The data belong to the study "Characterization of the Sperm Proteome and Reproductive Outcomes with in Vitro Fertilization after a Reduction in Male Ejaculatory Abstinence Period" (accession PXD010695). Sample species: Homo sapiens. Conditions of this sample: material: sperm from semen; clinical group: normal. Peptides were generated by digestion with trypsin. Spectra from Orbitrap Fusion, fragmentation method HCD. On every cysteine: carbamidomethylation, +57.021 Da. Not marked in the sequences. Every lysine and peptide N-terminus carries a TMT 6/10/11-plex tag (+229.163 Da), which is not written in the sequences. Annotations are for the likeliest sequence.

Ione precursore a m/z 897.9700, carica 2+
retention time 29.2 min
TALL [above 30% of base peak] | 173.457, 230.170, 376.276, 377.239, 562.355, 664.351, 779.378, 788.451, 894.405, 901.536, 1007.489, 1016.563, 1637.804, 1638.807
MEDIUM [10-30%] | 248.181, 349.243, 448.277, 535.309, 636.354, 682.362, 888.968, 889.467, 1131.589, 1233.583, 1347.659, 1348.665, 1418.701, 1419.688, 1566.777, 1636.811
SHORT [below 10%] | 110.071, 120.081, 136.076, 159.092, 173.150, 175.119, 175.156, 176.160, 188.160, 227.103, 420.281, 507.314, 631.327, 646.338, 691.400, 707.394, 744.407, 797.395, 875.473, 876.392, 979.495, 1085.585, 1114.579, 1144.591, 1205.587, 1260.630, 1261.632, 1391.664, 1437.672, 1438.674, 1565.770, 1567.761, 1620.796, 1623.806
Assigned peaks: Imm-F (120.081) | Imm-W (159.092) | PE internal (227.103) | tag ion (230.170) | a1 (349.243) | y1 (376.276) | b1 (377.239) | a2 (420.281) | b2 (448.277) | a3 (507.314) | b3 (535.309) | y2 (562.355) | a4 (636.354) | b4-H2O (646.338) | b4 (664.351) | y3 (691.400) | b5 (779.378) | y4 (788.451) | b6-H2O (876.392) | precursor-H2O++ (888.968) | precursor-H2O++ 13C (889.467) | b6 (894.405) | y5 (901.536) | a7 (979.495) | b7 (1007.489) | y6 (1016.563) | y7 (1131.589) | a9 (1205.587) | b9 (1233.583) | y8 (1260.630) | y8 13C (1261.632) | y9 (1347.659) | y9 13C (1348.665) | y10 (1418.701)
Leading candidate: FASEN(deam)DLPEWK - firm, 99%
Modifications: deamidation on N5
Molecular formula: C77[13C]8H125N15[15N]2O25
Calculated monoisotopic mass: 1793.9242 Da
Matched intensity: 75%
Bond coverage: 10 of 10
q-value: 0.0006
Protein: Ran-specific GTPase-activating protein (RANBP1, P43487)
Protein positions: 58-68
Neutral mass: 1793.925 Da
Residues the ladder does not order: none